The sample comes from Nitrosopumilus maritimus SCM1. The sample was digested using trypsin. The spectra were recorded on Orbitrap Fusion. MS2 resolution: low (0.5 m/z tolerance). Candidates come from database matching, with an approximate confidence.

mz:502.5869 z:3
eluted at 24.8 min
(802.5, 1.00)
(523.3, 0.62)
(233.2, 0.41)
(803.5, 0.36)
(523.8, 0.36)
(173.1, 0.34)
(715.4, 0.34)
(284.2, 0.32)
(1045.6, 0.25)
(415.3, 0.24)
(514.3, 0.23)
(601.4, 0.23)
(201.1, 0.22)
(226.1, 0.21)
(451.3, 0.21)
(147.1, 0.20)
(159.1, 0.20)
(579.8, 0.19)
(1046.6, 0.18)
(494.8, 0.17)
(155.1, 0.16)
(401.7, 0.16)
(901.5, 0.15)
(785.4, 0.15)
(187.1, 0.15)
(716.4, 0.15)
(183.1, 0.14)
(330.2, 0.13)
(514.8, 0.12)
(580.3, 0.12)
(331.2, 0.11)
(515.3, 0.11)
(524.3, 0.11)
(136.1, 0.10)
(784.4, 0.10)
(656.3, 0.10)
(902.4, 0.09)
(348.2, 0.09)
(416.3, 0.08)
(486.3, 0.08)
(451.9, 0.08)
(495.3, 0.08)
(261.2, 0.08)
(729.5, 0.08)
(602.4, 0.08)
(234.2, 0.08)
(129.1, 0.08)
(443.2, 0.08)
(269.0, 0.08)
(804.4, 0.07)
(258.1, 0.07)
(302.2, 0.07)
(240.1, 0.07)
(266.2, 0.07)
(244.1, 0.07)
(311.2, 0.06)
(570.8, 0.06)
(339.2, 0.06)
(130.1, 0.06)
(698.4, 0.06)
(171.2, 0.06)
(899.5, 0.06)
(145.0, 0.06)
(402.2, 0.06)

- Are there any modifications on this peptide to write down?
  No modifications to list.

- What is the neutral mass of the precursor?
  1504.739 Da. Working: subtract the proton mass 1.00728 from the m/z, then multiply by 3.

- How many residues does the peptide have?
  14 residues.

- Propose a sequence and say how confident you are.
  EAFLGSVSNSVMHK
Posterior probability: 0.99
Alternative assignments: none in contention

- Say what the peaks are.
  y7 (802.5), y10(2+) (523.3), y7+i (803.5), a2 (173.1), y6 (715.4), y2 (284.2), y10 (1045.6), y3 (415.3), y4 (514.3), y5 (601.4), b2 (201.1), y8(2+) (451.3), y1 (147.1), y11(2+) (579.8), y10+i (1046.6), y9(2+) (494.8), y7(2+) (401.7), y8 (901.5), y7-17 (785.4), y6+i (716.4), b2-18 (183.1), b3-18 (330.2), y7-18 (784.4), y8+i (902.4), b3 (348.2), y3+i (416.3), y5+i (602.4), y1-18 (129.1), b4-18 (443.2), y2-18 (266.2), y11-18(2+) (570.8), y6-17 (698.4)

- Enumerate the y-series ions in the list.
  y1, y2, y3, y4, y5, y6, y7, y8, y9, y10 and y11.

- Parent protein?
  UspA domain protein (Nmar_1659, A9A1P0), residues 118 to 131.

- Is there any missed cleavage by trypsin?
  There are none.